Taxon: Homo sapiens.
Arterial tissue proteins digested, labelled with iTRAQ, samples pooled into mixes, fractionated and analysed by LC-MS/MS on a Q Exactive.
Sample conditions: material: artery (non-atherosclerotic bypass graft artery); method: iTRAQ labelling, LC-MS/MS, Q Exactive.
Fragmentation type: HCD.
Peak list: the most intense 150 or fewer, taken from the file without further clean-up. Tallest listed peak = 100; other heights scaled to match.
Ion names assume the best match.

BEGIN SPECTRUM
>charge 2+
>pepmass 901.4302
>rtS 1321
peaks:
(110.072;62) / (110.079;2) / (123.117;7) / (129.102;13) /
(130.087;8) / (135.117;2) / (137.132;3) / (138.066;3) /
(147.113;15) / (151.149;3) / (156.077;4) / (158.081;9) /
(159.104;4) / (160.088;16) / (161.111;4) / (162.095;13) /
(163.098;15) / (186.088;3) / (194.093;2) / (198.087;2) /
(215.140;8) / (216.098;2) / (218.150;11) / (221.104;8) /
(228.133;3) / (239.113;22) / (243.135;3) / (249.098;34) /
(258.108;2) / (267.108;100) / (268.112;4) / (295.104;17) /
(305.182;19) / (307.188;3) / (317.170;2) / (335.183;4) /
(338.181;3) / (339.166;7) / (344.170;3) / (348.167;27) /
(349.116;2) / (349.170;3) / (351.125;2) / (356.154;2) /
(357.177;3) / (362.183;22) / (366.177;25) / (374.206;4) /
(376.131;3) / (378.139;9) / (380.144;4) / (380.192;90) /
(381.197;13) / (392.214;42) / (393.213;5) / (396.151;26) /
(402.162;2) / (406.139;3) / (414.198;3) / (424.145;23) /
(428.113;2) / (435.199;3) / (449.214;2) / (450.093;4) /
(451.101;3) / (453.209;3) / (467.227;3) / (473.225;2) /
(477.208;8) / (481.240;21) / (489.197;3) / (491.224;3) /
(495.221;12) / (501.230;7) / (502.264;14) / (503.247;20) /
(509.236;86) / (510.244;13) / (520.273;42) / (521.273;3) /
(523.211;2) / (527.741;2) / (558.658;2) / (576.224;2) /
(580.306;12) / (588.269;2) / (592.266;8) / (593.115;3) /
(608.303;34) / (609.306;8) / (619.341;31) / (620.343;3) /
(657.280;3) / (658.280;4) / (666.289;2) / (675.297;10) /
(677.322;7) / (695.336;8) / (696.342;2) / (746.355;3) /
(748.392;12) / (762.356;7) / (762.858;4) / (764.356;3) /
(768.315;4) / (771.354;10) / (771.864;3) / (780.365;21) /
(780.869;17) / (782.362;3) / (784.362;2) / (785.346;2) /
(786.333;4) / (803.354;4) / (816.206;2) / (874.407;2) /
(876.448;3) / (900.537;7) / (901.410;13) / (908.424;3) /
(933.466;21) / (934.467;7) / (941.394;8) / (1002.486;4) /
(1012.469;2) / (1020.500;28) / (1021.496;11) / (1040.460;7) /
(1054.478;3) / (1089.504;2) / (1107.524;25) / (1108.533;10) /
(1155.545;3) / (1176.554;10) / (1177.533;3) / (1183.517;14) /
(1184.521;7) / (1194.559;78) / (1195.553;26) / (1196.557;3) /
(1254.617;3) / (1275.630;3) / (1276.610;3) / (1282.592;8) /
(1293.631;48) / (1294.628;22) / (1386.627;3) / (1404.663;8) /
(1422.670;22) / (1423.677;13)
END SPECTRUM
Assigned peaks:
H immonium 110.072
y1-18 129.102
y1-17 130.087
y1 147.113
int GQ 186.088
int QS-18 198.087
a2 215.140
int QS 216.098
y2 218.150
int VQ 228.133
int EH-28 239.113
b2 243.135
int EH-18 249.098
int QE 258.108
int EH 267.108
int EH 13C 268.112
y3 305.182
int QEV-18 339.166
int HEV-18 348.167
int HEV-18 13C 349.170
int QEV 357.177
b3-18 362.183
int HEV 366.177
y4-18 374.206
int EHE-18 378.139
b3 380.192
b3 13C 381.197
y4 392.214
int EHE 396.151
int SGQE 402.162
int GQEV 414.198
b8^2+ 435.199
int HEVS 453.209
a4 481.240
b4-18 491.224
int EHEV 495.221
y5-18 502.264
y5-17 503.247
b4 509.236
b4 13C 510.244
y5 520.273
y5 13C 521.273
b10^2+ 527.741
a5 580.306
b11^2+ 592.266
b5 608.303
b5 13C 609.306
y6 619.341
y6 13C 620.343
b6-18 677.322
b6 695.336
b6 13C 696.342
y7 748.392
b7-18 764.356
y15^2+ 780.365
y15^2+ 13C 780.869
b7 782.362
y8 876.448
y9 933.466
y9 13C 934.467
y10-18 1002.486
y10 1020.500
y10 13C 1021.496
b10 1054.478
y11 1107.524
y11 13C 1108.533
y12-18 1176.554
y12-17 1177.533
b11 1183.517
b11 13C 1184.521
y12 1194.559
y12 13C 1195.553
y12 13C2 1196.557
y13-18 1275.630
y13-17 1276.610
b12 1282.592
y13 1293.631
y13 13C 1294.628
y14-18 1404.663
y14 1422.670
y14 13C 1423.677
Peptide call: IEHEVSSSGQEVQSSAK
Confidence in the match: 0.99
Lower-ranked matches: none
Error: -1.7 ppm
Intensity explained: 80%
Source protein: Keratin, type I cytoskeletal 9 (KRT9, P35527)
Residues: 352-368
Species: Homo sapiens